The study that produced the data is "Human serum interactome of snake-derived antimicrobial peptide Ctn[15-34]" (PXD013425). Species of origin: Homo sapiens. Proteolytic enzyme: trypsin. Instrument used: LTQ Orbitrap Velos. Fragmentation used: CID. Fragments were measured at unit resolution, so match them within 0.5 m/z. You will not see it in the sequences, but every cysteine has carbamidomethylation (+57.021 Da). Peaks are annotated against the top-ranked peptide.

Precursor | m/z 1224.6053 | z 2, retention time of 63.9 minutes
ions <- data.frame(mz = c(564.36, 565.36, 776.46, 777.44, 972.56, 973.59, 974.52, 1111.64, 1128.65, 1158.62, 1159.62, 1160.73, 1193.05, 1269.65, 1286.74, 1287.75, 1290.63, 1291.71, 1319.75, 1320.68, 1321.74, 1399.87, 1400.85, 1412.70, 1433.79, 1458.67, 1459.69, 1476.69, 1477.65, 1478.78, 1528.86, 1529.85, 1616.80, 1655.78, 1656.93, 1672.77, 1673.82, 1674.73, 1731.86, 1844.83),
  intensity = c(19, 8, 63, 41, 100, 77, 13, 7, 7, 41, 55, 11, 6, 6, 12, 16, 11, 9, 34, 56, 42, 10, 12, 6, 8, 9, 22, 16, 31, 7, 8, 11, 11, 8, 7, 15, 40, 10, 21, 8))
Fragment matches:
m/z 564.36: y4
m/z 776.46: y6
m/z 972.56: y8
m/z 1158.62: y9
m/z 1287.75: y10
m/z 1400.85: y11
m/z 1529.85: y12
m/z 1616.80: y13
m/z 1290.63: b11
m/z 1476.69: b12
m/z 1672.77: b14
m/z 1269.65: y10-H2O
m/z 1458.67: b12-H2O
m/z 1459.69: b12-NH3
m/z 1655.78: b14-NH3
m/z 565.36: y4 isotope
m/z 973.59: y8 isotope
m/z 1291.71: b11 isotope
m/z 1656.93: b14-NH3 isotope
Sequences that fit:
- TIDQM(ox)LNSELQ(deam)WPVPDIYLR 85%
- another sequence or form 15%
Monoisotopic mass: 2447.2043 Da; Precursor error: -3.4 ppm; Intensity explained: 52%; Cleavages seen: 8 of 19; Protein: Apolipoprotein B-100 (APOB, P04114); Position in protein: 2675-2694; Organism: Homo sapiens; Neutral mass: 2447.196 Da; Order taken from the database: T1-N7, P13-V14, P15-D16, I17-R20